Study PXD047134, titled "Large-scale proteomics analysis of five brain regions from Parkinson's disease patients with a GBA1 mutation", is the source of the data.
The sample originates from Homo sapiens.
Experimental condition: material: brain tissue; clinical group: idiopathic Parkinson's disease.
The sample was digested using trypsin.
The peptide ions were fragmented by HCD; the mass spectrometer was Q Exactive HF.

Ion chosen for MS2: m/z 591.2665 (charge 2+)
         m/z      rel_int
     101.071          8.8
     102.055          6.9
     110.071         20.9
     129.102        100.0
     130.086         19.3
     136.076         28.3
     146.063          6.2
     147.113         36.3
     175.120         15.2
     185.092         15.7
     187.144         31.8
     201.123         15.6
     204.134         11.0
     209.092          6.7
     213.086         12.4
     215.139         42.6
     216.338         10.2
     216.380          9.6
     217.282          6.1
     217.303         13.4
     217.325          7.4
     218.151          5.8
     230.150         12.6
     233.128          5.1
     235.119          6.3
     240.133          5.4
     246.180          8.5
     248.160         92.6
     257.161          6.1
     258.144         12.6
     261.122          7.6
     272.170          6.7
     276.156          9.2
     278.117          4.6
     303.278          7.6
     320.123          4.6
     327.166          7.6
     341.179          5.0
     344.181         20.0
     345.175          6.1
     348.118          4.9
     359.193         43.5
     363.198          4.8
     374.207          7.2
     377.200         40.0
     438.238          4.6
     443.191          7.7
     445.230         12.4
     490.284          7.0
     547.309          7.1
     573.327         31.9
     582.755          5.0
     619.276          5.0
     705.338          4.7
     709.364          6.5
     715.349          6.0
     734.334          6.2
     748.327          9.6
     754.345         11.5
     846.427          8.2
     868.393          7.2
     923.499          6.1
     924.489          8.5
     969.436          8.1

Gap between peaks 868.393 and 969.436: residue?
The spacing of 101.043 matches threonine (T), whose residue mass is 101.048.

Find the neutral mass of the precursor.
Neutral mass = 2 × (m/z − 1.00728) = 1180.518 Da.

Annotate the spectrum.
* 101.071 = imm Q
* 129.102 = y1-H2O
* 130.086 = y1-NH3
* 136.076 = imm Y
* 147.113 = y1
* 185.092 = a2
* 213.086 = b2
* 257.161 = y2-H2O
* 258.144 = y2-NH3
* 438.238 = y3
* 582.755 = precursor-NH3(2+)
* 754.345 = y6
* 868.393 = y7
* 969.436 = y8

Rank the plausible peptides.
DPTNGQMYQK [almost certain]

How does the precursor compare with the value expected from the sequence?
The error is +0.1 ppm relative to the theoretical m/z of 591.2664.

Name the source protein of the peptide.
Ubiquitin conjugation factor E4 A (UBE4A, Q14139), residues 318 to 327.